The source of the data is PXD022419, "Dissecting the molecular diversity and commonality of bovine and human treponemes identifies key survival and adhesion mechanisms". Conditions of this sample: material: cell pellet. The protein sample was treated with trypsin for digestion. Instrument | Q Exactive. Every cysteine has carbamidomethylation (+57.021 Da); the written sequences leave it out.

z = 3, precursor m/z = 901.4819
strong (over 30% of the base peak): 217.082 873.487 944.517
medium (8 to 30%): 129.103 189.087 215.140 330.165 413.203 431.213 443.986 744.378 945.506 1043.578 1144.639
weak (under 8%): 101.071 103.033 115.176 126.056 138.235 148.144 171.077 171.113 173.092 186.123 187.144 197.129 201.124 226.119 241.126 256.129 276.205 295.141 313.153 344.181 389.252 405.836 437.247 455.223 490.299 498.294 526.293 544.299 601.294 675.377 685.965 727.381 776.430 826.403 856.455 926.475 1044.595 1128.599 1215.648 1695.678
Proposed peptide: SELTLEAGKSEQLTATVAPTNATNKK
Assignment confidence: 99%
Mods: none; Elemental formula: C114H196N32O43; Precursor error: +3.9 ppm; Share of listed intensity explained: 80%; From protein: BIG2 domain-containing protein (HMPREF9195_01118, A0AA87TEW6); Location: 49-74
Labelled peaks:
m/z 389.252: y3 +NKK
m/z 490.299: y4 +T
m/z 675.377: y6 +NA
m/z 776.430: y7 +T
m/z 873.487: y8 +P
m/z 437.247: y8(2+)
m/z 944.517: y9 +A
m/z 1043.578: y10 +V
m/z 1144.639: y11 +T
m/z 1215.648: y12 +A
m/z 217.082: b2 +SE
m/z 330.165: b3 +L
m/z 431.213: b4 +T
m/z 544.299: b5 +L
m/z 744.378: b7 +EA
m/z 129.103: y1-H2O
m/z 856.455: y8-NH3
m/z 413.203: b4-H2O
m/z 526.293: b5-H2O
m/z 189.087: a2
m/z 171.113: internal-VA
m/z 173.092: internal-TA
m/z 186.123: internal-GK
m/z 187.144: internal-LT-CO
m/z 197.129: internal-LT-H2O
m/z 201.124: internal-TV
m/z 215.140: internal-LT
m/z 295.141: internal-PTN-H2O
m/z 313.153: internal-PTN
m/z 344.181: internal-ELT
m/z 101.071: immonium Q